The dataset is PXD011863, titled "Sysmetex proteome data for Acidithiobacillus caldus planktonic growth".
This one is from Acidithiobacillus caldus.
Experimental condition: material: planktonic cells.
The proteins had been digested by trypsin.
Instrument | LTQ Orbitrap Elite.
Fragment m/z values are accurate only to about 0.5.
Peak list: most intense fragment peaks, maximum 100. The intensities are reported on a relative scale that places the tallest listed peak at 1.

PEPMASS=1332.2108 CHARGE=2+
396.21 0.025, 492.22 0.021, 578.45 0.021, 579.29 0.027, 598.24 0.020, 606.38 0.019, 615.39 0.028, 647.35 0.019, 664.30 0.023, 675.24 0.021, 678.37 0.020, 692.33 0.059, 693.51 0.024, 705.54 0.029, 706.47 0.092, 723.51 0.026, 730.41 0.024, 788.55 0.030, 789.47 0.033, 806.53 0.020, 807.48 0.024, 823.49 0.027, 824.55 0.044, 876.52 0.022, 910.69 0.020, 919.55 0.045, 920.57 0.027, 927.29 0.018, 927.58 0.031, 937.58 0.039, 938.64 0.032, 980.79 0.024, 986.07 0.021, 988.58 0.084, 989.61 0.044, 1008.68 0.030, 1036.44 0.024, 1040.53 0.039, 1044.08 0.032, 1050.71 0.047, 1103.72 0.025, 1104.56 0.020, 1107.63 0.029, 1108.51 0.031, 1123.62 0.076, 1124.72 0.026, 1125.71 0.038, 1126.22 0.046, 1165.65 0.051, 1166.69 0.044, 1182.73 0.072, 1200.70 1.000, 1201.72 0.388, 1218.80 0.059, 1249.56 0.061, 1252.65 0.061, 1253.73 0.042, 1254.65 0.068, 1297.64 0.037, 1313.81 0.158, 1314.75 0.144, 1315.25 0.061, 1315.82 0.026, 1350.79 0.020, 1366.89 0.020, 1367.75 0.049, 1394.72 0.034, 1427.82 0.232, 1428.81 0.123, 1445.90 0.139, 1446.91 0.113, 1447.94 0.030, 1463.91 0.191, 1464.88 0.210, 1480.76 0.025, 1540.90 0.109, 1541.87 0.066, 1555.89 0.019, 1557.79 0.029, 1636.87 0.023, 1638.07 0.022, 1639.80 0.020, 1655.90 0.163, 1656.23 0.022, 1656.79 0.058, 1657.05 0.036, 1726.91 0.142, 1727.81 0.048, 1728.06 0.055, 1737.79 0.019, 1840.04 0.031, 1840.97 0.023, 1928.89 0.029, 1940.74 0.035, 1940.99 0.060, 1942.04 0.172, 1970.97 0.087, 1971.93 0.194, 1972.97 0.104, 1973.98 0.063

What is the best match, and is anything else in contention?
EGLNPLVTLADLNLPDGNSLDLLEK (99%)

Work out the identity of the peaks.
y6 = 730.41, y9 = 988.58, y10 = 1103.72, y11 = 1200.70, y12 = 1313.81, y13 = 1427.82, y14 = 1540.90, y15 = 1655.90, y16 = 1726.91, y17 = 1840.04, y18 = 1940.99, y21^2+ = 1125.71, b7 = 723.51, b8 = 824.55, b9 = 937.58, b10 = 1008.68, b11 = 1123.62, b13 = 1350.79, b14 = 1463.91, b4-H2O = 396.21, b6-H2O = 606.38, b7-NH3 = 706.47, b8-H2O = 806.53, b8-NH3 = 807.48, b9-H2O = 919.55, b12-H2O = 1218.80, b14-H2O = 1445.90, y9 13C = 989.61, y10 13C = 1104.56, b11 13C = 1124.72, y11 13C = 1201.72, y12 13C = 1314.75, y13 13C = 1428.81, b14-H2O 13C = 1446.91, b14 13C = 1464.88, y14 13C = 1541.87, y16 13C = 1727.81, y17 13C = 1840.97

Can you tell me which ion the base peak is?
That's y11 at m/z 1200.70, in other words the last 11 residues (PDGNSLDLLEK), charge 1+.

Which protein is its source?
Sigma-54-dependent Fis family transcriptional regulator (BAE27_08435, A0A1E7YM74), residues 44 to 68.

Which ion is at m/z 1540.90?
m/z 1540.90 is labelled y14, which refers to the last 14 residues (LNLPDGNSLDLLEK), charge 1+.

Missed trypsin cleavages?
None.